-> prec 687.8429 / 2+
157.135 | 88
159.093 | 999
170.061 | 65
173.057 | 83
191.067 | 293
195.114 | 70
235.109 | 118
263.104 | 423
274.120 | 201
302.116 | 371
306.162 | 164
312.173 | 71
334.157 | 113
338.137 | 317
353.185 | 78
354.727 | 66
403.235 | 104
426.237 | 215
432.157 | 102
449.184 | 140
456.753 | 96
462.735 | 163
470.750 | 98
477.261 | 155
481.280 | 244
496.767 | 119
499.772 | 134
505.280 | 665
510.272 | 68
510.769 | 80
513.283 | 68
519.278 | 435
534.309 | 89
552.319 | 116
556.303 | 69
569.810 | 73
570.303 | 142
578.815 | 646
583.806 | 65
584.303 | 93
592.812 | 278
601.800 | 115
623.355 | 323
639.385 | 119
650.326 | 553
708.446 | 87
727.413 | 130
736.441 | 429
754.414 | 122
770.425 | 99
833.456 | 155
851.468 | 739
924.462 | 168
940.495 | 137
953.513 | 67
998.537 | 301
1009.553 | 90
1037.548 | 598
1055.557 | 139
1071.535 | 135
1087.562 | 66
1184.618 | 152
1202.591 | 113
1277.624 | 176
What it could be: {"PPSAKAAIDWFDG": 0.99}
PTMs: none
Molecular formula: C64H91N15O19
Monoisotopic mass: 1373.6616 Da
Precursor error: +7.0 ppm
Cleavages seen: 11 of 12
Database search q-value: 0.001
Precursor neutral mass: 1373.671 Da
Residues whose order the peaks leave open: S3-A4
What each peak is:
157.135 | 88 [unassigned]
159.093 | 999 [imm W]
170.061 | 65 [unassigned]
173.057 | 83 [y(2)-H2O]
191.067 | 293 [y(2)]
195.114 | 70 [b(2)]
235.109 | 118 [internal-FD-CO]
263.104 | 423 [internal-FD]
274.120 | 201 [internal-DW-CO]
302.116 | 371 [internal-DW]
306.162 | 164 [internal-WF-CO]
312.173 | 71 [unassigned]
334.157 | 113 [internal-WF]
338.137 | 317 [y(3)]
353.185 | 78 [b(4)]
354.727 | 66 [unassigned]
403.235 | 104 [unassigned]
426.237 | 215 [b(9) 2+]
432.157 | 102 [unassigned]
449.184 | 140 [internal-DWF]
456.753 | 96 [unassigned]
462.735 | 163 [unassigned]
470.750 | 98 [unassigned]
477.261 | 155 [unassigned]
481.280 | 244 [b(5)]
496.767 | 119 [unassigned]
499.772 | 134 [unassigned]
505.280 | 665 [unassigned]
510.272 | 68 [b(10)-H2O 2+]
510.769 | 80 [b(10)-NH3 2+]
513.283 | 68 [unassigned]
519.278 | 435 [b(10) 2+]
534.309 | 89 [b(6)-H2O]
552.319 | 116 [b(6)]
556.303 | 69 [unassigned]
569.810 | 73 [unassigned]
570.303 | 142 [unassigned]
578.815 | 646 [unassigned]
583.806 | 65 [b(11)-H2O 2+]
584.303 | 93 [b(11)-NH3 2+]
592.812 | 278 [b(11) 2+]
601.800 | 115 [unassigned]
623.355 | 323 [b(7)]
639.385 | 119 [unassigned]
650.326 | 553 [b(12) 2+]
708.446 | 87 [a(8)]
727.413 | 130 [unassigned]
736.441 | 429 [b(8)]
754.414 | 122 [unassigned]
770.425 | 99 [unassigned]
833.456 | 155 [b(9)-H2O]
851.468 | 739 [b(9)]
924.462 | 168 [unassigned]
940.495 | 137 [unassigned]
953.513 | 67 [unassigned]
998.537 | 301 [unassigned]
1009.553 | 90 [a(10)]
1037.548 | 598 [b(10)]
1055.557 | 139 [unassigned]
1071.535 | 135 [unassigned]
1087.562 | 66 [unassigned]
1184.618 | 152 [b(11)]
1202.591 | 113 [unassigned]
1277.624 | 176 [y(12)]

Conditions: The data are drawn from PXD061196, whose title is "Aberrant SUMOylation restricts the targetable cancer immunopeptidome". The sample originates from Homo sapiens. Data were acquired on peptides that had not been treated with a protease. How were the spectra acquired? On Q Exactive, using HCD.